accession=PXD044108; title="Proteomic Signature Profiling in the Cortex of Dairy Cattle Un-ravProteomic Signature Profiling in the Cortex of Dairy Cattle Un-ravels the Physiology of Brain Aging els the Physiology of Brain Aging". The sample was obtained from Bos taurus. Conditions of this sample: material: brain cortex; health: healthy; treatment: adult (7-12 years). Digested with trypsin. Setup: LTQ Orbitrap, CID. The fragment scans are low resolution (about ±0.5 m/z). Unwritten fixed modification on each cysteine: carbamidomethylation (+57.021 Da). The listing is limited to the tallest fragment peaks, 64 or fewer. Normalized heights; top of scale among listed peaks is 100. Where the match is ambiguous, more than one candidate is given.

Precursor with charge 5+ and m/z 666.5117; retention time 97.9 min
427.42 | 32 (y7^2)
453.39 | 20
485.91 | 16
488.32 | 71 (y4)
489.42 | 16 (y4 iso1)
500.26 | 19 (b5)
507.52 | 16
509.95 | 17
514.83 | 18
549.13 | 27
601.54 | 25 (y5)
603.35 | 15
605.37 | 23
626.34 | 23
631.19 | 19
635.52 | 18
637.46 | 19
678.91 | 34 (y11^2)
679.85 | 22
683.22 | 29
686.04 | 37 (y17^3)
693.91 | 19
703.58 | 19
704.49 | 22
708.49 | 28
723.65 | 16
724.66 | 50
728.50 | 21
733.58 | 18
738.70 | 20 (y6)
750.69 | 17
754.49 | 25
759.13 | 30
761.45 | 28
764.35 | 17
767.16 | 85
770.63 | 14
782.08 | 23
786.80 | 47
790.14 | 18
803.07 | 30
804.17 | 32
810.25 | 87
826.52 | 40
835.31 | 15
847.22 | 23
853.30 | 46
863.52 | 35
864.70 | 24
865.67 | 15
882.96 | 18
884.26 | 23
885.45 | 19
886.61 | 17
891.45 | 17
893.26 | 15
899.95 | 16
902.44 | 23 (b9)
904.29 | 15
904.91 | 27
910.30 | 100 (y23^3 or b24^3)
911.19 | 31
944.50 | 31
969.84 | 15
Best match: APESDTGDEEQDQERDAVFLKDN[Deamidated]HLAIER
Probability: 90%
Modified residues: deamidation on N23; Monoisotopic mass: 3327.5127 Da; Precursor mass error: +2.8 ppm; Intensity explained: 22%; From protein: Erythrocyte membrane protein band 4.1 like 1 (EPB41L1, A0A3Q1MGI4); Location: 599-627; Taxon: Bos taurus; Precursor neutral mass: 3327.522 Da; Order not shown by the fragments: A1-D5, T6-E9, E10-D12, Q13-V18, F19-D22, A26-R29